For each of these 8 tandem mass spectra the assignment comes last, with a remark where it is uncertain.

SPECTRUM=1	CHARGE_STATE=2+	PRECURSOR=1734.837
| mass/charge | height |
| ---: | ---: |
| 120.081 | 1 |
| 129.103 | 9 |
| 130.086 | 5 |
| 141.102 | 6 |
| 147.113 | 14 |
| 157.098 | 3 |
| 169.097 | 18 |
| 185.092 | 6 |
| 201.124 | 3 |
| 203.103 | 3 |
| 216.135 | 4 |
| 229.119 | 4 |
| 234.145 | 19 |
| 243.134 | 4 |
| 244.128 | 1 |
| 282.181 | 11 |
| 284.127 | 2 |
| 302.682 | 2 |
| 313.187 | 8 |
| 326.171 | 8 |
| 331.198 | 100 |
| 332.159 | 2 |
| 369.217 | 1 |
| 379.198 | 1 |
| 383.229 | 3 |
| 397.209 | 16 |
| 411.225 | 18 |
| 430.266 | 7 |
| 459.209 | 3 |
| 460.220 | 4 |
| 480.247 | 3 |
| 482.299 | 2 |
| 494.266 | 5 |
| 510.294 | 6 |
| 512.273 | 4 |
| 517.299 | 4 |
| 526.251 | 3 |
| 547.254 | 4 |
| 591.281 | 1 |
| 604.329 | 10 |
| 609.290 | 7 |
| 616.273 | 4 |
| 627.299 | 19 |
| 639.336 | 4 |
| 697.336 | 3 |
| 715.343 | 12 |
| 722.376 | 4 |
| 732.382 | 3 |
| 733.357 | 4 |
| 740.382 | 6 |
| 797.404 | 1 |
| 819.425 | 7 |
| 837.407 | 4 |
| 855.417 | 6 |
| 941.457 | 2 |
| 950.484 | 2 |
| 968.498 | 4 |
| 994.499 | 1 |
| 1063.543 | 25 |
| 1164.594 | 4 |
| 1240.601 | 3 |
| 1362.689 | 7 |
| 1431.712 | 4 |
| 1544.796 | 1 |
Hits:
- DLPALETDLGSGAIDSSALIS[Phospho]PTTPFSQSSVPSK | 95%
Assigned peaks:
- 147.113: y1
- 234.145: y2
- 331.198: y3
- 430.266: y4
- 517.299: y5
- 604.329: y6
- 732.382: y7
- 819.425: y8
- 1063.543: y10
- 1164.594: y11
- 1362.689: y13
- 229.119: b2
- 326.171: b3
- 397.209: b4
- 510.294: b5
- 639.336: b6
- 740.382: b7
- 855.417: b8
- 968.498: b9
- 1240.601: b13
- 129.103: y1-H2O
- 130.086: y1-NH3
- 216.135: y2-H2O
- 313.187: y3-H2O
- 1431.712: y14-H3PO4
- 1544.796: y15-H3PO4
- 379.198: b4-H2O
- 722.376: b7-H2O
- 837.407: b8-H2O
- 950.484: b9-H2O
- 201.124: a2
- 482.299: a5
- 141.102: int. PA-CO
- 157.098: int. PS-CO
- 169.097: int. PA
- 185.092: int. PS
- 203.103: int. TT
- 243.134: int. LE
- 282.181: int. LPA
- 332.159: int. PFS
- 411.225: int. PALE
- 459.209: int. LETD
- 460.220: int. PFSQ
- 512.273: int. PALET
- 547.254: int. PFSQS
- 627.299: int. PALETD
- 120.081: imm(F)

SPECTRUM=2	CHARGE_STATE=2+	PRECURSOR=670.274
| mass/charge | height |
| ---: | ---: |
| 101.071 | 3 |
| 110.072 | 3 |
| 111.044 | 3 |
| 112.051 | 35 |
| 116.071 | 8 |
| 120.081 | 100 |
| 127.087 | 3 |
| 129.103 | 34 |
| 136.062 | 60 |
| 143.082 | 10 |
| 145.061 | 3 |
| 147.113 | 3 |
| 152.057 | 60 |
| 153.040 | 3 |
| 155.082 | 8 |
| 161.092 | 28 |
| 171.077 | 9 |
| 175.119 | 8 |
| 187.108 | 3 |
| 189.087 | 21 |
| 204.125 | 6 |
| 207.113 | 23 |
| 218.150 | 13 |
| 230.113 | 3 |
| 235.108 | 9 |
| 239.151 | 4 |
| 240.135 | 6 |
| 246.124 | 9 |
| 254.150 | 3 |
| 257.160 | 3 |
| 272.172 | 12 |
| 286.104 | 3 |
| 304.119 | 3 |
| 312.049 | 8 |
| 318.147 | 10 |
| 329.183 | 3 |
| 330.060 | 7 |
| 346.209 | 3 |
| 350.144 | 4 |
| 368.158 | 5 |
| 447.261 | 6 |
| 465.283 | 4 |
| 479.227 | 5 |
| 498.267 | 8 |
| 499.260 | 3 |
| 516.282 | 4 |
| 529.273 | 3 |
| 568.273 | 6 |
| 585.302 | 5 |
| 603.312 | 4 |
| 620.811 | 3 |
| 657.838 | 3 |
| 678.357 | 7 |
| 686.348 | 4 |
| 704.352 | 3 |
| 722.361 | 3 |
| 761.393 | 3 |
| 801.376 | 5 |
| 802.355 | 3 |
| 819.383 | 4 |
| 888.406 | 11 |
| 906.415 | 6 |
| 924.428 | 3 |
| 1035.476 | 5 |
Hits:
- TSFSDTSS[Phospho]TQKA | 50%
- TSFSDTS[Phospho]STQKA | 15%
- TSFS[Phospho]DTSSTQKA | 10%
- TS[Phospho]FSDTSSTQKA | 10%
Assigned peaks (top candidate):
- 218.150: y2
- 346.209: y3
- 447.261: y4
- 189.087: b2
- 329.183: y3-NH3
- 516.282: y5-H3PO4
- 603.312: y6-H3PO4
- 704.352: y7-H3PO4
- 819.383: y8-H3PO4
- 906.415: y9-H3PO4
- 171.077: b2-H2O
- 318.147: b3-H2O
- 161.092: a2
- 101.071: imm(Q)
- 120.081: imm(F)

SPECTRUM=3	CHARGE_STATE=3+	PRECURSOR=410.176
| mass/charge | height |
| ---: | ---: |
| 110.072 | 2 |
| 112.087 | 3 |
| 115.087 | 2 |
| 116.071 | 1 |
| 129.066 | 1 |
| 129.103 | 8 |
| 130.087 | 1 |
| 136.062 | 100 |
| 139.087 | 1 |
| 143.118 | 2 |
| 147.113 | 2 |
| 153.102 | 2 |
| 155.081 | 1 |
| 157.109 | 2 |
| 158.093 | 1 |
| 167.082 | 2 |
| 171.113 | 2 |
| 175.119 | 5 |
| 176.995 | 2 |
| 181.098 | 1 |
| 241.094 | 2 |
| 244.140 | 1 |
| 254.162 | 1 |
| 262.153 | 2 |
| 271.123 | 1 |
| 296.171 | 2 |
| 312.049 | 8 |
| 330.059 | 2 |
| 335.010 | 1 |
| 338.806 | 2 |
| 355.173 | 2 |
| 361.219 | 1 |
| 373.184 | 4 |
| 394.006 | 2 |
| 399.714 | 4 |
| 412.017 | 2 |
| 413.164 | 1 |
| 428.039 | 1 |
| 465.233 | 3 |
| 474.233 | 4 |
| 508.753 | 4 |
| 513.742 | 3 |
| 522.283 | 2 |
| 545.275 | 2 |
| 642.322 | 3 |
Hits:
- NSMRPATES[Phospho]R | 60%
- NSMRPAT[Phospho]ESR | 35%
Assigned peaks (top candidate):
- 175.119: y1
- 157.109: y1-H2O
- 158.093: y1-NH3
- 244.140: y2-H3PO4
- 373.184: y3-H3PO4
- 474.233: y4-H3PO4
- 545.275: y5-H3PO4
- 642.322: y6-H3PO4
- 399.714: y7-H3PO4 2+
- 465.233: y8-H3PO4 2+
- 508.753: y9-H3PO4 2+
- 112.087: imm(R-NH3)

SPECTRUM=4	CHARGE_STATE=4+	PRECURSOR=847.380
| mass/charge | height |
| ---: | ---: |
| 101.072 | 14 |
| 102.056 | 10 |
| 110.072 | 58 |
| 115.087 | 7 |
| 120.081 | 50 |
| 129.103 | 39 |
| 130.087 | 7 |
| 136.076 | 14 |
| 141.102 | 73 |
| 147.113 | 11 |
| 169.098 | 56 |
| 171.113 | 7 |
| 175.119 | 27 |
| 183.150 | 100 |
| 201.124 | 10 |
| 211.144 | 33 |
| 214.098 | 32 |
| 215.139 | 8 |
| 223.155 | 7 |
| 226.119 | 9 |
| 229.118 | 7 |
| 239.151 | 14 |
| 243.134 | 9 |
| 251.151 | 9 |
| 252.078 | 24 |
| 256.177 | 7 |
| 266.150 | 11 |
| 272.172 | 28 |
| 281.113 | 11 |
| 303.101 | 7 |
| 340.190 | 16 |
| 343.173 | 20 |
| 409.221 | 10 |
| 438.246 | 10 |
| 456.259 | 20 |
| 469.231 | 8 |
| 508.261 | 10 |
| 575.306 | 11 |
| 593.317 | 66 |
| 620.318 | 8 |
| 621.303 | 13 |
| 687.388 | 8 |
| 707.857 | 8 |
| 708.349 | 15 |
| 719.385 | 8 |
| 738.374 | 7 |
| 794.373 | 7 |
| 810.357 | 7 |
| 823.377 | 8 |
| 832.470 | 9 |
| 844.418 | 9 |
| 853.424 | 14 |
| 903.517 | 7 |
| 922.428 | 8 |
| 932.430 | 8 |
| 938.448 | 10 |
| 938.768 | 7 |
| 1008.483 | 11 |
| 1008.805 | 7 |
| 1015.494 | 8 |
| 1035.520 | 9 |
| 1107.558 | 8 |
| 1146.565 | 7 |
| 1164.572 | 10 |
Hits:
- PAPIEEGSNT[Phospho]PGRQS[Phospho]PGHHIELVDDHPSPR | 55%
- PAPIEEGS[Phospho]NTPGRQS[Phospho]PGHHIELVDDHPSPR | 20%
- PAPIEEGS[Phospho]NT[Phospho]PGRQSPGHHIELVDDHPSPR | 15%
Assigned peaks (top candidate):
- 175.119: y1
- 272.172: y2
- 456.259: y4
- 593.317: y5
- 708.349: y6
- 823.377: y7
- 922.428: y8
- 1035.520: y9
- 1164.572: y10
- 707.857: y12 2+
- 853.424: y15 2+
- 169.098: b2
- 266.150: b3
- 438.246: y4-H2O
- 575.306: y5-H2O
- 1146.565: y10-H2O
- 844.418: y15-H2O 2+
- 141.102: a2
- 183.150: int. PI-CO
- 211.144: int. PI
- 215.139: int. IE-CO
- 223.155: int. HI-CO
- 243.134: int. IE
- 251.151: int. HI
- 340.190: int. PIE
- 469.231: int. PIEE
- 101.072: imm(Q)
- 102.056: imm(E)
- 110.072: imm(H)

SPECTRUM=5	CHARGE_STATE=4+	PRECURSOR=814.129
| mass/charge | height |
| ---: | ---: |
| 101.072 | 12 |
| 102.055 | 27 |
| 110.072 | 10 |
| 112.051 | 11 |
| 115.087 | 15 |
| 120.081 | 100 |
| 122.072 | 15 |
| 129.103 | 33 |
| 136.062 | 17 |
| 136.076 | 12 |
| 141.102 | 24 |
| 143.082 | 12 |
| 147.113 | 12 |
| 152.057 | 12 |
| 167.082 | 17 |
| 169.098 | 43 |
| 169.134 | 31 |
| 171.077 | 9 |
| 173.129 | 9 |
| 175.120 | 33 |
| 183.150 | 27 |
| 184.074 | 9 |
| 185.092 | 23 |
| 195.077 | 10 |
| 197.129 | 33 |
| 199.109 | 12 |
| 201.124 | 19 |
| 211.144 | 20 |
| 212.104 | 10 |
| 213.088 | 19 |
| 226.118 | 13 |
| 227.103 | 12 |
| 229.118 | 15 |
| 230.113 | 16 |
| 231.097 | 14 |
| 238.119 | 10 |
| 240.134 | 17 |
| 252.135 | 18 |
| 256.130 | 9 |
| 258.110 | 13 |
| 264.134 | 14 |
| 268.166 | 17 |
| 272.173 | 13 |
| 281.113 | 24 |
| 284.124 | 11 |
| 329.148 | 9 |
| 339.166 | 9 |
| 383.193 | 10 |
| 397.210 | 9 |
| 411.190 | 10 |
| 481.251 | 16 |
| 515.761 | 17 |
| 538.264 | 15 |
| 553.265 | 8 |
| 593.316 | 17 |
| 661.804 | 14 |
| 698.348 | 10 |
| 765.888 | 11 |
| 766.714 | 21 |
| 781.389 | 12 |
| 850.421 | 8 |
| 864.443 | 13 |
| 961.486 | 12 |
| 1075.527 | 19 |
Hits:
- QTTSTSDENAKLDS[Phospho]PEIPIAPQQEPHSPR | 30%
- QTTSTS[Phospho]DENAKLDSPEIPIAPQQEPHSPR | 10%
- QTTS[Phospho]TSDENAKLDSPEIPIAPQQEPHSPR | 10%
- QTTST[Phospho]SDENAKLDSPEIPIAPQQEPHSPR | 5%
Assigned peaks (top candidate):
- 175.120: y1
- 272.173: y2
- 593.316: y5
- 850.421: y7
- 1075.527: y9
- 538.264: y9 2+
- 230.113: b2
- 212.104: b2-H2O
- 213.088: b2-NH3
- 101.072: a1
- 102.055: imm(E)
- 110.072: imm(H)

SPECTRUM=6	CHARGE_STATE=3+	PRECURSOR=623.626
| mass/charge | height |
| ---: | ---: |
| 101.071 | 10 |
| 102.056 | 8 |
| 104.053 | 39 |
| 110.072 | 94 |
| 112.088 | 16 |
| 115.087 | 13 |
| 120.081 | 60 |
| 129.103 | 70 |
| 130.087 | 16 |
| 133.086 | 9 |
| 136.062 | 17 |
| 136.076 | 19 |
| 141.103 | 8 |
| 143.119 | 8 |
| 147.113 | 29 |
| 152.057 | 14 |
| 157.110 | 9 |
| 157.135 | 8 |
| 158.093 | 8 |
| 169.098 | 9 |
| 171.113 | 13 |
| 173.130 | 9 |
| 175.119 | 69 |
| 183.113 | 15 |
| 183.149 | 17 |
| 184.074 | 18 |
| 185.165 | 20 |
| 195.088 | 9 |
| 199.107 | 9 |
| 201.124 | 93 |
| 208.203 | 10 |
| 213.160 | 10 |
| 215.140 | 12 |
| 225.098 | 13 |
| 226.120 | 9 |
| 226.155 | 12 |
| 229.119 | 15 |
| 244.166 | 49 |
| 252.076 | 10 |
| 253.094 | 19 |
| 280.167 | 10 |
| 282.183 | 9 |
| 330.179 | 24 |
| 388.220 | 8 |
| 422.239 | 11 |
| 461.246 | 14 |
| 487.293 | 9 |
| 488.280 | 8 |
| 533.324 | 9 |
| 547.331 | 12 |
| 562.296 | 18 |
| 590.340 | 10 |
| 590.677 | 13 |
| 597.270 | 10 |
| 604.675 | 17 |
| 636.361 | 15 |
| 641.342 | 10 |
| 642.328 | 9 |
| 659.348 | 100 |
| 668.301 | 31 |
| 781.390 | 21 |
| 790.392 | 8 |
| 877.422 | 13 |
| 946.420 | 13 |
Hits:
- DMS[Phospho]PIAALLSMPTASQR | 99%
Assigned peaks:
- 175.119: y1
- 461.246: y4
- 562.296: y5
- 659.348: y6
- 330.179: y6 2+
- 790.392: y7
- 877.422: y8
- 157.110: y1-H2O
- 158.093: y1-NH3
- 641.342: y6-H2O
- 642.328: y6-NH3
- 597.270: b6-H3PO4
- 668.301: b7-H3PO4
- 781.390: b8-H3PO4
- 282.183: int. PIA
- 101.071: imm(Q)
- 104.053: imm(M)
- 112.088: imm(R-NH3)

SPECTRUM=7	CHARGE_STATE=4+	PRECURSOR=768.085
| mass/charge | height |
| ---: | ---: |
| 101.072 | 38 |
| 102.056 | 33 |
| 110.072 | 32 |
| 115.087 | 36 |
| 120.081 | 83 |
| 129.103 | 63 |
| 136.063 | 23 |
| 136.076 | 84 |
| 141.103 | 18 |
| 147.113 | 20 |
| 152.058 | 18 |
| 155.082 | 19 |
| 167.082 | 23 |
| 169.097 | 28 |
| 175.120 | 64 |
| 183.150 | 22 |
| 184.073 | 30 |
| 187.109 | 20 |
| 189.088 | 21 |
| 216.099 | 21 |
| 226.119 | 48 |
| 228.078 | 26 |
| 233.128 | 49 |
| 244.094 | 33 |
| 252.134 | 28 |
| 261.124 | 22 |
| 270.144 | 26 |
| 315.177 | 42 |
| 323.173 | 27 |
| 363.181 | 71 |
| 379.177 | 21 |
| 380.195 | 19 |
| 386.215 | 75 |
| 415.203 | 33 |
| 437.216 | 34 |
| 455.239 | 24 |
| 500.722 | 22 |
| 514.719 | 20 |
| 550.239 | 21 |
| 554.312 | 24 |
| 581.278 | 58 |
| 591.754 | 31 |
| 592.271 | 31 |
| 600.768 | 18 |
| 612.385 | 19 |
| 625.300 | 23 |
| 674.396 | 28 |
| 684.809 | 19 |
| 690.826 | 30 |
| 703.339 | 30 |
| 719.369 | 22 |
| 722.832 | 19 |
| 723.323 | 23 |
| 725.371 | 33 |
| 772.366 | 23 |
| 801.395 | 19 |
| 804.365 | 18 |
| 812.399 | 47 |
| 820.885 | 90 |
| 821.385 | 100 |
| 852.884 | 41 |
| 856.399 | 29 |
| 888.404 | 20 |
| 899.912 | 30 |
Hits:
- GGSGRPS[Phospho]PPNGYSAPYM[Oxidation]NGGGRPSPPDGMR | 80%
- GGSGRPSPPNGY[Phospho]SAPYM[Oxidation]NGGGRPSPPDGMR | 5%
Assigned peaks (top candidate):
- 175.120: y1
- 363.181: y3
- 856.399: y8
- 722.832: y14 2+
- 804.365: y15 2+
- 852.884: y16 2+
- 888.404: y17 2+
- 415.203: b5
- 690.826: y14-CH4SO 2+
- 820.885: y16-CH4SO 2+
- 184.073: b3-H2O
- 581.278: b7-H3PO4
- 136.076: imm(Y)
- 821.385: y16-CH4SO 2+ 13C

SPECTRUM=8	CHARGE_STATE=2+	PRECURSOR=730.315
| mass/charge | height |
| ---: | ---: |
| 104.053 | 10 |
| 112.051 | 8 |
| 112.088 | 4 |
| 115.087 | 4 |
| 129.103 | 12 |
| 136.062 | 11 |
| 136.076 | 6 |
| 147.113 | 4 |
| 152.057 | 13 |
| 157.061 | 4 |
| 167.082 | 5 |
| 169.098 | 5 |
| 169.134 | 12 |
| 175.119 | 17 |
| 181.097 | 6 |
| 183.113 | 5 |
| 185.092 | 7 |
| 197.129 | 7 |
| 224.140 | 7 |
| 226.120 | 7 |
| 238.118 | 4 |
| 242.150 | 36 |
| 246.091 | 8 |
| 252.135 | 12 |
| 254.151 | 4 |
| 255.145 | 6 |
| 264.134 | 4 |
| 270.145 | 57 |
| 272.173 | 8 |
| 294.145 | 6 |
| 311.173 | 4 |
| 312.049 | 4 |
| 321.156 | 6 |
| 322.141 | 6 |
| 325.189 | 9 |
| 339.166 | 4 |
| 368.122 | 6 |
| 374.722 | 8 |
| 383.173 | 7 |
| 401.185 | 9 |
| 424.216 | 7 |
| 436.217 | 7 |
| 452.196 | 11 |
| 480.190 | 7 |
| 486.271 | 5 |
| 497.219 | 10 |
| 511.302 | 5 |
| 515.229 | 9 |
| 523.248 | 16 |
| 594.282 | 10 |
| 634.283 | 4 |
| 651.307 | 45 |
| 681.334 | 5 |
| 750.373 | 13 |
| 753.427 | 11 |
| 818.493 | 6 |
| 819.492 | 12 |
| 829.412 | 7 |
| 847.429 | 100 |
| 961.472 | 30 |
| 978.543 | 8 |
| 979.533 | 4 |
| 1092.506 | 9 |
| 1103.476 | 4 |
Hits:
- SS[Phospho]LMNPVGASSSSR | 80%
- S[Phospho]SLMNPVGASSSSR | 20%
Assigned peaks (top candidate):
- 175.119: y1
- 436.217: y4
- 523.248: y5
- 594.282: y6
- 651.307: y7
- 750.373: y8
- 847.429: y9
- 424.216: y9 2+
- 961.472: y10
- 1092.506: y11
- 368.122: b3
- 634.283: y7-NH3
- 829.412: y9-H2O
- 157.061: b2-H3PO4
- 270.145: b3-H3PO4
- 401.185: b4-H3PO4
- 515.229: b5-H3PO4
- 681.334: prec-H3PO4 2+
- 169.134: int. PV-CO
- 197.129: int. PV
- 246.091: int. MN
- 254.151: int. PVG
- 311.173: int. NPV
- 325.189: int. PVGA
- 104.053: imm(M)
- 112.088: imm(R-NH3)

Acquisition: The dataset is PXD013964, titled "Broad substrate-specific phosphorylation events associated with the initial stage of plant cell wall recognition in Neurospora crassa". Sampled organism(s): Neurospora crassa. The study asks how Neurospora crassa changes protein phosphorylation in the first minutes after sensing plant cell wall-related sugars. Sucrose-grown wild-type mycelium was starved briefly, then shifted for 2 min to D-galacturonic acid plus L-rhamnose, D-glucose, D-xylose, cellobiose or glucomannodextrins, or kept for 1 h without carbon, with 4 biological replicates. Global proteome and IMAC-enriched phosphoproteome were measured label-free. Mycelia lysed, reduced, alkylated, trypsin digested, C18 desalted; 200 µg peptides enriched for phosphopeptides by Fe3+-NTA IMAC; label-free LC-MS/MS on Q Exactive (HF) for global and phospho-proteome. Proteins were proteolysed with trypsin.